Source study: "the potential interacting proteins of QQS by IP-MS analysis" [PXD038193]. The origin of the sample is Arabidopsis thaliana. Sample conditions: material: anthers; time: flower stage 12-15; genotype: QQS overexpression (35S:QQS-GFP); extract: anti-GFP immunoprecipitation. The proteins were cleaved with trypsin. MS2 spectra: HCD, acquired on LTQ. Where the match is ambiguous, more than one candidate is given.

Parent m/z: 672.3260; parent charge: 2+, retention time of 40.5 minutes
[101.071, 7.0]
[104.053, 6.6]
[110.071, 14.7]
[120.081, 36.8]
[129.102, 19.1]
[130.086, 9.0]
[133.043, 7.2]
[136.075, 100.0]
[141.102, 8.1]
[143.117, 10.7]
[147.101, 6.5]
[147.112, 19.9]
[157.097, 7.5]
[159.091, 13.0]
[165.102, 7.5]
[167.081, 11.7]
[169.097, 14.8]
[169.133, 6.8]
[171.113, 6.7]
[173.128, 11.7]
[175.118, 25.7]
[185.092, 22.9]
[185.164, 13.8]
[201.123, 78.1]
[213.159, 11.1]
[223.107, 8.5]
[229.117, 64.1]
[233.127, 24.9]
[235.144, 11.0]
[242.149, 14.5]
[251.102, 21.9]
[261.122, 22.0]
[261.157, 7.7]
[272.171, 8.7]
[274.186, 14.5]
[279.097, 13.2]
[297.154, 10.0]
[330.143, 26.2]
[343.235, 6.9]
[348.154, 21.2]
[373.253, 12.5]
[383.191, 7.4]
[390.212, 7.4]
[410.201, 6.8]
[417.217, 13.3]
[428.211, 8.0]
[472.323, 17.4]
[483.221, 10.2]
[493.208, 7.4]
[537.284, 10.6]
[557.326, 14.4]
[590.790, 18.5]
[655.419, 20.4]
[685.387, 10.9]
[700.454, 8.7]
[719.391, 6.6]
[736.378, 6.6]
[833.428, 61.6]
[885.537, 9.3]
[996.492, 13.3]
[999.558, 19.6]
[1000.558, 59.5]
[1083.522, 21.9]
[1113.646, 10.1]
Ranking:
1. YPSYPAQFGWK (prob. 99%)
Error: +2.1 ppm | Share of listed intensity explained: 41% | Residues whose order the peaks leave open: A6-Q7, G9-W10
Marked peaks:
[101.071, 7.0] (imm Q)
[104.053, 6.6] (?)
[110.071, 14.7] (?)
[120.081, 36.8] (imm F)
[129.102, 19.1] (y1-18)
[130.086, 9.0] (y1-17)
[133.043, 7.2] (?)
[136.075, 100.0] (imm Y)
[141.102, 8.1] (?)
[143.117, 10.7] (?)
[147.101, 6.5] (?)
[147.112, 19.9] (y1)
[157.097, 7.5] (?)
[159.091, 13.0] (imm W)
[165.102, 7.5] (?)
[167.081, 11.7] (?)
[169.097, 14.8] (?)
[169.133, 6.8] (?)
[171.113, 6.7] (?)
[173.128, 11.7] (?)
[175.118, 25.7] (?)
[185.092, 22.9] (?)
[185.164, 13.8] (?)
[201.123, 78.1] (?)
[213.159, 11.1] (?)
[223.107, 8.5] (?)
[229.117, 64.1] (?)
[233.127, 24.9] (a2)
[235.144, 11.0] (?)
[242.149, 14.5] (?)
[251.102, 21.9] (?)
[261.122, 22.0] (b2)
[261.157, 7.7] (?)
[272.171, 8.7] (?)
[274.186, 14.5] (?)
[279.097, 13.2] (?)
[297.154, 10.0] (internal PAQ)
[330.143, 26.2] (b3-18)
[343.235, 6.9] (?)
[348.154, 21.2] (b3)
[373.253, 12.5] (?)
[383.191, 7.4] (?)
[390.212, 7.4] (y3)
[410.201, 6.8] (?)
[417.217, 13.3] (y7^2)
[428.211, 8.0] (?)
[472.323, 17.4] (?)
[483.221, 10.2] (?)
[493.208, 7.4] (b4-18)
[537.284, 10.6] (y4)
[557.326, 14.4] (?)
[590.790, 18.5] (y10^2)
[655.419, 20.4] (?)
[685.387, 10.9] (?)
[700.454, 8.7] (?)
[719.391, 6.6] (?)
[736.378, 6.6] (y6)
[833.428, 61.6] (y7)
[885.537, 9.3] (?)
[996.492, 13.3] (y8)
[999.558, 19.6] (?)
[1000.558, 59.5] (?)
[1083.522, 21.9] (y9)
[1113.646, 10.1] (?)